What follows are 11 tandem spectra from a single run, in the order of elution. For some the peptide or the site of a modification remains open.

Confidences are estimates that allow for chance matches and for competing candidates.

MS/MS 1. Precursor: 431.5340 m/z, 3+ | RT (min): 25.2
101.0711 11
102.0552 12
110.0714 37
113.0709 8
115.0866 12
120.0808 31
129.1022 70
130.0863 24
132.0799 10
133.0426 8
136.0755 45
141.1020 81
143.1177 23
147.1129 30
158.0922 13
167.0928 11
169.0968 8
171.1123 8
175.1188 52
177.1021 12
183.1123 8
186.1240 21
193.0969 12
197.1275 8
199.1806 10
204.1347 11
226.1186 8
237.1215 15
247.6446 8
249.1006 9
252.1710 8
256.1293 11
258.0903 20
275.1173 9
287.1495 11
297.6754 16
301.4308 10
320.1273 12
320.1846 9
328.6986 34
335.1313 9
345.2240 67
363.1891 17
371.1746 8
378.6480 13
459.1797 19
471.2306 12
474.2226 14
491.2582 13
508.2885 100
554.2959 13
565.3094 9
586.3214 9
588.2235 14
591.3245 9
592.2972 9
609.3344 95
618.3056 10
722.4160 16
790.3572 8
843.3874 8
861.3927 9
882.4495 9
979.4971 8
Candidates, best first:
#1 (+43.01)-MFHELTQTDK (confidence 60%)
Matched peaks: 129.1022 = y1-H2O; 110.0714 = imm(H); 120.0808 = imm(F); 147.1129 = y1; 130.0863 = y1-NH3; 459.1797 = b3; 363.1891 = y3; 237.1215 = y4-H2O^2+; 588.2235 = b4; 474.2226 = y4-NH3; 102.0552 = imm(E); 101.0711 = imm(Q); 592.2972 = y5

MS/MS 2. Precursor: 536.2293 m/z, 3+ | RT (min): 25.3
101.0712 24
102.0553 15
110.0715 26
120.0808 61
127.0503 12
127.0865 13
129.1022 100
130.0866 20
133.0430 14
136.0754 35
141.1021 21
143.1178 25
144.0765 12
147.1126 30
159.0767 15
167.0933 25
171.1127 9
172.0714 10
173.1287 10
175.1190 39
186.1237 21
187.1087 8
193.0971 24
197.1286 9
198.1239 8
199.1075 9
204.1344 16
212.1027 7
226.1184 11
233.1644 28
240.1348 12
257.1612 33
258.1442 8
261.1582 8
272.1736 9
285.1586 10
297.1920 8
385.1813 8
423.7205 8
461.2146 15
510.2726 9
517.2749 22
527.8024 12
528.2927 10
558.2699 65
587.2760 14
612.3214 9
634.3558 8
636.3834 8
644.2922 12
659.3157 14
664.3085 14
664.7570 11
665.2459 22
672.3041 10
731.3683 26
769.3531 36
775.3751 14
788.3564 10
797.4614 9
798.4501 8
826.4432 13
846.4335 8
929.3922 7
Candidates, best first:
#1 LFQEC(+57.02)C(+57.02)PH(+57.02)STDR (confidence 25%)
#2 LFQEC(+57.02)C(+57.02)PHSTD(+57.02)R (confidence 15%)
The peaks do not settle the modification site.
Matched peaks, assuming the first: 120.0808 = imm(F); 175.1190 = y1; 769.3531 = y6; 233.1644 = a2; 110.0715 = imm(H); 101.0712 = imm(Q); 665.2459 = y10-NH3^2+; 102.0553 = imm(E); 133.0430 = imm(C(cam)); 664.7570 = y10-H2O^2+; 672.3041 = y5; 261.1582 = b2; 385.1813 = y6^2+; 929.3922 = y7

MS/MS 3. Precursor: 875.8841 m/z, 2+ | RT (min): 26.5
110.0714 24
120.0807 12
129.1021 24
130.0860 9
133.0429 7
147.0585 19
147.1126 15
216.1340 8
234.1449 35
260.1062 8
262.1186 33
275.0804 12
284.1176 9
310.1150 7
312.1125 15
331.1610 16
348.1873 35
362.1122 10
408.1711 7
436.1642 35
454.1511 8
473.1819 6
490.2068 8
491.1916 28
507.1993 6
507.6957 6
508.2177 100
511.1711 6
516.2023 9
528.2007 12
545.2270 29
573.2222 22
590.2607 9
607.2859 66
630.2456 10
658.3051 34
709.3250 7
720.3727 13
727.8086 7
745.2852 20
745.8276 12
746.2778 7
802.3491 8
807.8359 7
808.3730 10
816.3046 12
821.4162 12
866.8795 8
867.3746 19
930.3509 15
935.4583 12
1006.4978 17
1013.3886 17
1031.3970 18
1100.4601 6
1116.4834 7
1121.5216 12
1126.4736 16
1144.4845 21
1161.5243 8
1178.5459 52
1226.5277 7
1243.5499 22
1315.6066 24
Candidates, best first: none found

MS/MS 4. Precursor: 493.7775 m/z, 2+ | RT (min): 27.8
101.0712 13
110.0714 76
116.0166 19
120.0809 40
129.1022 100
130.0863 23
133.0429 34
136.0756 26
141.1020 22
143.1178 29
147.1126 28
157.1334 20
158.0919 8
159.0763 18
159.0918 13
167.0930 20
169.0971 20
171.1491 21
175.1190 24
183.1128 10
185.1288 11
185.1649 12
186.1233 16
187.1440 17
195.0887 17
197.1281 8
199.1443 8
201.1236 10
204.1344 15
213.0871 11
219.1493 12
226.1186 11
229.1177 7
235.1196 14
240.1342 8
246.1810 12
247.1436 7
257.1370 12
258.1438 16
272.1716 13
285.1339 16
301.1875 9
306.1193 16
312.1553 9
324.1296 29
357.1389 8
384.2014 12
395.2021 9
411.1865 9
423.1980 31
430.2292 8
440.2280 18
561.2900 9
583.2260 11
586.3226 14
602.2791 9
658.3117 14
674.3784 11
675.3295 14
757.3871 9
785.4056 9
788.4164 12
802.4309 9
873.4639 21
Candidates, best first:
#1 IAQLEE(+57.02)VK (confidence 20%)
#2 IAQLE(+57.02)EVK (confidence 20%)
The peaks do not settle the modification site.
Matched peaks, assuming the first: 129.1022 = y1-H2O; 147.1126 = y1; 130.0863 = y1-NH3; 873.4639 = y7; 157.1334 = a2; 101.0712 = imm(Q); 246.1810 = y2; 674.3784 = y5; 185.1288 = b2; 785.4056 = y6-NH3; 802.4309 = y6; 561.2900 = y4

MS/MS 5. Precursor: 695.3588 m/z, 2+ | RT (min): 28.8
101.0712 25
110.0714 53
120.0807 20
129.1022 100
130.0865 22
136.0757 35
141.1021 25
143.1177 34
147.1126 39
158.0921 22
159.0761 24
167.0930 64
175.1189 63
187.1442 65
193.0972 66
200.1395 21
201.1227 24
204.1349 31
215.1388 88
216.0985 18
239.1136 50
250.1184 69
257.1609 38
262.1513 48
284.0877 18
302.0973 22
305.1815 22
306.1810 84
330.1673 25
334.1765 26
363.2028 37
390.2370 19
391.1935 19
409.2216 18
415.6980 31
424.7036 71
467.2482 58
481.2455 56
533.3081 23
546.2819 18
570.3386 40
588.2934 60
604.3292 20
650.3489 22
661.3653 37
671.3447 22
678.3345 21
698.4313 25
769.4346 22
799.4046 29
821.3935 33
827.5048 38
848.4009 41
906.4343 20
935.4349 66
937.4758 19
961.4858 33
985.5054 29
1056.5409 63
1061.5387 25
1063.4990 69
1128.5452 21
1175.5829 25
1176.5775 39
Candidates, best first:
#1 (+57.02)-YIASVQGSAPSPR (confidence 35%)
Matched peaks: 306.1810 = a2; 193.0972 = a1; 175.1189 = y1; 1056.5409 = y11; 136.0757 = imm(Y); 985.5054 = y10; 799.4046 = y8; 334.1765 = b2; 101.0712 = imm(Q); 158.0921 = y1-NH3; 671.3447 = y7

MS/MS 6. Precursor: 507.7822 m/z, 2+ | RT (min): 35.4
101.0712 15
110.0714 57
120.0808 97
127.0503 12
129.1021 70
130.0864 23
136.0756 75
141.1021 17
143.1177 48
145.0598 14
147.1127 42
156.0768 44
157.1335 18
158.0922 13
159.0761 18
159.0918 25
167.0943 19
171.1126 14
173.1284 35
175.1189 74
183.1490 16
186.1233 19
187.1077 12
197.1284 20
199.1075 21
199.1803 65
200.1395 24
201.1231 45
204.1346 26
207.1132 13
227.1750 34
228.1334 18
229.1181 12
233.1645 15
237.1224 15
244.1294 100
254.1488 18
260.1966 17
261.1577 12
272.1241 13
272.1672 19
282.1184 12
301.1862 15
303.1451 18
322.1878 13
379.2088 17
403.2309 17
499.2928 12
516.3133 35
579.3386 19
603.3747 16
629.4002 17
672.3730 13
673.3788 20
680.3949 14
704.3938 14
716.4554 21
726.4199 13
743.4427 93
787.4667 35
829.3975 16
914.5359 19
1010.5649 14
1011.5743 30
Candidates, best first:
#1 D(+57.02)VNILVER (confidence 50%)
#2 (+57.02)-DVNILVER (confidence 20%)
The peaks do not settle the modification site.
Matched peaks, assuming the first: 244.1294 = a2; 743.4427 = y6; 175.1189 = y1; 516.3133 = y4; 403.2309 = y3; 629.4002 = y5; 145.0598 = a1; 726.4199 = y6-NH3; 158.0922 = y1-NH3; 272.1241 = b2; 499.2928 = y4-NH3

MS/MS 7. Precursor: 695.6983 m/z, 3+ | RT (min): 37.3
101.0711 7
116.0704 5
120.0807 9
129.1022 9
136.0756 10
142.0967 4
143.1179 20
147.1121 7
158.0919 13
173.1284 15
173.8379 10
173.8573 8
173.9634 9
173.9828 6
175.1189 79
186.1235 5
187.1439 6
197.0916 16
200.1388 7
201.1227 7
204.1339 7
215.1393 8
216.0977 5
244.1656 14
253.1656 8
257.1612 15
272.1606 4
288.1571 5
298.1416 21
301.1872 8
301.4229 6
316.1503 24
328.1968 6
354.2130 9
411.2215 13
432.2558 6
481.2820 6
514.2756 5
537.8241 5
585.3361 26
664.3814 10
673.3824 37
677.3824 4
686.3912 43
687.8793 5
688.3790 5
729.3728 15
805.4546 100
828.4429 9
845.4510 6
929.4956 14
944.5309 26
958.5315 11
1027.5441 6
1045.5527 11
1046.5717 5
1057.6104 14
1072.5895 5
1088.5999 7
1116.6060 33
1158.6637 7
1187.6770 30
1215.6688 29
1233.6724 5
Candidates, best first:
#1 SLQNQITNSGLTVE(+57.02)LDAPK (confidence 20%)
#2 SLQNQITNSGLTVELD(+57.02)APK (confidence 20%)
The peaks do not settle the modification site.
Matched peaks, assuming the first: 729.3728 = y6; 173.1284 = a2; 929.4956 = y8; 244.1656 = y2; 129.1022 = y1-H2O; 828.4429 = y7; 301.1872 = a3; 147.1121 = y1; 101.0711 = imm(Q); 201.1227 = b2; 272.1606 = y5^2+

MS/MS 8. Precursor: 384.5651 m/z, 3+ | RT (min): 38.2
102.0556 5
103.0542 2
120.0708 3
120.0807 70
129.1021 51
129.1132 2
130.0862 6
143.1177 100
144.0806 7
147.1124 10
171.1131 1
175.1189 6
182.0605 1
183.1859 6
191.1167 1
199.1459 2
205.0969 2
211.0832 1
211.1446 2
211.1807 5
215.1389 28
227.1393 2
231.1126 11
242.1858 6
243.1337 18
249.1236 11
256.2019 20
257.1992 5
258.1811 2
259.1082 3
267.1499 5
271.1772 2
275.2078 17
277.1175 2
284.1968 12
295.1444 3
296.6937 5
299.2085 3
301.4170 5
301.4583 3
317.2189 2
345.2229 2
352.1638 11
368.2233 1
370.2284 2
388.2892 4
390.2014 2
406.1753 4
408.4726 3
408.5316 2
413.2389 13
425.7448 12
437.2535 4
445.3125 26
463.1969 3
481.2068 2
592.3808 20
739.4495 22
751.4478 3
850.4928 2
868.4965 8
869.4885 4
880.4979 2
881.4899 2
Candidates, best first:
#1 (+57.02)-ILEFFGLKK (confidence 85%)
Precursor error: -1.4 ppm
Bond coverage: 8 of 8
Protein: Protein disulfide-isomerase (P4HB, A0A9L0RNA6)
Matched peaks: 143.1177 = a1; 120.0807 = imm(F); 129.1021 = y1-H2O; 215.1389 = int LE-CO; 445.3125 = y4; 739.4495 = y6; 592.3808 = y5; 256.2019 = a2; 243.1337 = int LE; 275.2078 = y2; 413.2389 = b3; 284.1968 = b2; 425.7448 = y7-H2O^2+; 352.1638 = int FFG; 249.1236 = int EF-CO; 147.1124 = y1; 868.4965 = y7; 242.1858 = int LK; 130.0862 = y1-NH3; 257.1992 = y2-H2O; 267.1499 = int FF-CO; 296.6937 = y5^2+; 102.0556 = imm(E); 388.2892 = y3; 295.1444 = int FF; 259.1082 = int EF-H2O; 299.2085 = int GLK; 205.0969 = int FG; 258.1811 = y2-NH3; 277.1175 = int EF; 481.2068 = int EFFG; 390.2014 = int LEF; 370.2284 = y6^2+; 171.1131 = b1

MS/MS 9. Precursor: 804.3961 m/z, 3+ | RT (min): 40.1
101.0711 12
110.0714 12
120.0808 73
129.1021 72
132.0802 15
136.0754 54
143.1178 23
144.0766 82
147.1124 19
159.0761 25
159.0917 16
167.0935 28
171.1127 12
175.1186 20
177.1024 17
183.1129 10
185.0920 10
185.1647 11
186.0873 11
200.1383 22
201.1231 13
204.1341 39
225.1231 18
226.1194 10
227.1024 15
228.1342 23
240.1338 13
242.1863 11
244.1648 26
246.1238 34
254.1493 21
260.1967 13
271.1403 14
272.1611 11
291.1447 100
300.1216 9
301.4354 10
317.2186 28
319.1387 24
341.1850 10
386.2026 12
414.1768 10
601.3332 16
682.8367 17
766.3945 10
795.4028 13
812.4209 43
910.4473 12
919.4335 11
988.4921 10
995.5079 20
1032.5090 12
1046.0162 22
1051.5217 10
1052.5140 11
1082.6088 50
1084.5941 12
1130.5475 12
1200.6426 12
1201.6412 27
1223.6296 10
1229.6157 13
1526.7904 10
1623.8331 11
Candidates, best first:
#1 ASLN(+0.98)PSDTPPSIVNEDFLHDLK at M+1 (confidence 45%)
#2 ASLNPSDTPPSIVNEDFLHDLK at M+2 (confidence 45%)
Deamidation and a 13C precursor both add about 1 Da.
Protein: Alkylglycerone-phosphate synthase (AGPS, A0A9L0TT61)
Matched peaks, assuming the first: 120.0808 = imm(F); 129.1021 = y1-H2O; 812.4209 = y14^2+; 244.1648 = a3; 159.0761 = b2; 254.1493 = b3-H2O; 147.1124 = y1; 260.1967 = y2; 1229.6157 = y10; 110.0714 = imm(H); 1130.5475 = y9; 242.1863 = y2-H2O; 1623.8331 = y14; 272.1611 = b3; 1526.7904 = y13

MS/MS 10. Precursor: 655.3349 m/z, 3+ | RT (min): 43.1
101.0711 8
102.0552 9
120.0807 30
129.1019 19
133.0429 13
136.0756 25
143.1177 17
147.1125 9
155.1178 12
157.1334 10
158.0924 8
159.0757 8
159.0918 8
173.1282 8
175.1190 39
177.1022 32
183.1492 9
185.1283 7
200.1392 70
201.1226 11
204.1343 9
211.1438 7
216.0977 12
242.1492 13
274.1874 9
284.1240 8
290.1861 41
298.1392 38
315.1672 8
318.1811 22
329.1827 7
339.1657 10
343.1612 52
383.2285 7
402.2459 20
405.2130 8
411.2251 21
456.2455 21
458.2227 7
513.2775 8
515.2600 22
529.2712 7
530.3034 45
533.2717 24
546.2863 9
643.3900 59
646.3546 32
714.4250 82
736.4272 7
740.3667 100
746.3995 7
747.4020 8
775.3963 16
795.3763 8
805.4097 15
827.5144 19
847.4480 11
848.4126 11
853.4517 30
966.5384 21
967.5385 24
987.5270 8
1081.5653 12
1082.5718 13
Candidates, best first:
#1 (+57.02)-FLSQIESDC(+57.02)LALQQVR (confidence 70%)
Matched peaks: 714.4250 = y6; 643.3900 = y5; 530.3034 = y4; 290.1861 = a2; 175.1190 = y1; 646.3546 = b5; 177.1022 = a1; 120.0807 = imm(F); 533.2717 = b4; 515.2600 = b4-H2O; 318.1811 = b2; 402.2459 = y3; 827.5144 = y7; 775.3963 = b6; 133.0429 = imm(C(cam)); 242.1492 = int QI; 216.0977 = int SQ; 201.1226 = int LS; 157.1334 = int LA-CO; 102.0552 = imm(E); 274.1874 = y2; 101.0711 = imm(Q); 173.1282 = int LS-CO; 405.2130 = b3; 513.2775 = y4-NH3; 158.0924 = y1-NH3; 747.4020 = a6; 458.2227 = int SQIE; 185.1283 = int LA; 329.1827 = int LSQ

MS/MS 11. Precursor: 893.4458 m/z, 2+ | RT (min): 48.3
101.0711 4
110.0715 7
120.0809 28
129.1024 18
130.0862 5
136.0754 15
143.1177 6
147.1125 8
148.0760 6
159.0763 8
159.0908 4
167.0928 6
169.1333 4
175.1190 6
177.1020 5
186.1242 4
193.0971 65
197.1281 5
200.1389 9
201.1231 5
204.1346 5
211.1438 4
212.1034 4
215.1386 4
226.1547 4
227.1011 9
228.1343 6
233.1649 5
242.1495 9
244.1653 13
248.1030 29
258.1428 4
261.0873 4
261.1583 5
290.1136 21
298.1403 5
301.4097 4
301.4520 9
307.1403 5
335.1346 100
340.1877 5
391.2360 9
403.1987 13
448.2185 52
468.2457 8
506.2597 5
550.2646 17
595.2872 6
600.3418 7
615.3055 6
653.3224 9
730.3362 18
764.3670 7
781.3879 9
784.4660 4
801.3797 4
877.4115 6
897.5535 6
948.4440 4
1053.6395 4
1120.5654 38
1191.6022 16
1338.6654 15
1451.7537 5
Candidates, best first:
#1 (+57.02)-YNLFAPEIQFDFPK (confidence 70%)
Matched peaks: 335.1346 = b2; 193.0971 = a1; 448.2185 = b3; 1120.5654 = y9; 120.0809 = imm(F); 730.3362 = int PEIQFD; 129.1024 = y1-H2O; 1191.6022 = y10; 136.0754 = imm(Y); 1338.6654 = y11; 244.1653 = y2; 242.1495 = int IQ; 653.3224 = y5; 200.1389 = int NL-CO; 227.1011 = int PE; 391.2360 = y3; 781.3879 = y6; 147.1125 = y1; 468.2457 = int PEIQ; 764.3670 = y6-NH3; 228.1343 = int NL; 595.2872 = b4; 506.2597 = y4; 261.1583 = int LF; 233.1649 = int LF-CO; 130.0862 = y1-NH3; 1451.7537 = y12; 340.1877 = int PEI; 307.1403 = a2; 298.1403 = int APE; 101.0711 = imm(Q); 226.1547 = y2-H2O

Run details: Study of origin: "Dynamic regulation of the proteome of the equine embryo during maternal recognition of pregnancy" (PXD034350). Organism: Equus caballus. Sample conditions: material: embryo (conceptus). The sample was digested using trypsin. Spectra were acquired by HCD fragmentation; the instrument was Q Exactive HF.